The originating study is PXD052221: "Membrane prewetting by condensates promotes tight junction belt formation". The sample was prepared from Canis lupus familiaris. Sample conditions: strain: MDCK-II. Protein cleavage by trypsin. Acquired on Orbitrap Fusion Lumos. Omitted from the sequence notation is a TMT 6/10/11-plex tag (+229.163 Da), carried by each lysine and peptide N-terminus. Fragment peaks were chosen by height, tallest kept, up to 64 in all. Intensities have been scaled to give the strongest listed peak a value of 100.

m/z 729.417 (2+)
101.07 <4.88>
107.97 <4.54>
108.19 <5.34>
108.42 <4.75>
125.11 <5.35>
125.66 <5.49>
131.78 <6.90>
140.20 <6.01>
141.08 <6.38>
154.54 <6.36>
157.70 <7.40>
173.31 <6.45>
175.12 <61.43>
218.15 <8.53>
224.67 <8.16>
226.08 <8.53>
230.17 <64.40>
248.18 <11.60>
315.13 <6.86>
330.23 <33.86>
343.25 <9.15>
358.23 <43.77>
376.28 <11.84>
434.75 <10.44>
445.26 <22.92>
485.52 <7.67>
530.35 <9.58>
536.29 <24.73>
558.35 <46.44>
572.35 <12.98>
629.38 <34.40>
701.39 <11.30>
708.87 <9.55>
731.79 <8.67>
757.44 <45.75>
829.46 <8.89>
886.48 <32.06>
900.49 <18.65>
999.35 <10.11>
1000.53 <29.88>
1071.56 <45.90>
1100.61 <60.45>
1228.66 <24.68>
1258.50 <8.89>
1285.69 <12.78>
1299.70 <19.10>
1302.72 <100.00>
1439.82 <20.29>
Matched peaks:
101.07  Q immonium
175.12  y_1
230.17  intact tag
315.13  internal ENA
330.23  a_1
358.23  b_1
445.26  b_2
530.35  a_3
558.35  b_3
572.35  y_5
629.38  b_4
701.39  y_6
757.44  b_5
829.46  y_7
886.48  b_6
900.49  y_8
1000.53  b_7
1071.56  b_8
1100.61  y_10
Top candidate: QSLAQENAVLR
Confidence: high, 99%
Formula: C59[13C]4H109N18[15N]O20; Calculated monoisotopic mass: 1456.8201 Da; Explained intensity: 61%; Residues whose order the peaks leave open: V9-L10